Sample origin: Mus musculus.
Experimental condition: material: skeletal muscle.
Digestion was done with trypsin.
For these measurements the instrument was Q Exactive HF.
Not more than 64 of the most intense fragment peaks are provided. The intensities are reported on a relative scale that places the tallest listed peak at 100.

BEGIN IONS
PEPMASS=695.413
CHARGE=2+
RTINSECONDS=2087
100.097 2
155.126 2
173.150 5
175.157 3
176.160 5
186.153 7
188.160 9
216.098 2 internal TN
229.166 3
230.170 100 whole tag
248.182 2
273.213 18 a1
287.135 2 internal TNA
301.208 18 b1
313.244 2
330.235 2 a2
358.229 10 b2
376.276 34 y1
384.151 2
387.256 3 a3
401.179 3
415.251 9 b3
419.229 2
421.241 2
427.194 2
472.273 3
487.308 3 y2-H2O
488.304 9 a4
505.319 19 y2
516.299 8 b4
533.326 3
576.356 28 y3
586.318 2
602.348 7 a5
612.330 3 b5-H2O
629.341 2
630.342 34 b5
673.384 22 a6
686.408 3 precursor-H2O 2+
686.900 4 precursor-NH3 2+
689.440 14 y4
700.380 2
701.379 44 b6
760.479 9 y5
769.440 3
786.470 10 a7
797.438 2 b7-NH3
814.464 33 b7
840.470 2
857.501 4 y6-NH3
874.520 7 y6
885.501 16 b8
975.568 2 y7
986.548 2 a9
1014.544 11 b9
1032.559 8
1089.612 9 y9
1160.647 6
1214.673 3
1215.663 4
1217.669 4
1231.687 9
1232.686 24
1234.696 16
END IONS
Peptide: [TMT6plex]-AGGTNALAEK[TMT6plex], near certain
Mods: a TMT 6/10/11-plex tag on the N-terminus and a TMT 6/10/11-plex tag on K10 | Molecular formula: C54[13C]8H106N14[15N]2O19 | Intensity explained: 78% | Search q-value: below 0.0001 | From protein: Myosin light chain kinase 2, skeletal/cardiac muscle (Mylk2, Q8VCR8) | Position in protein: 211-220 | Observed mass: 1388.811 Da | Order not shown by the fragments: none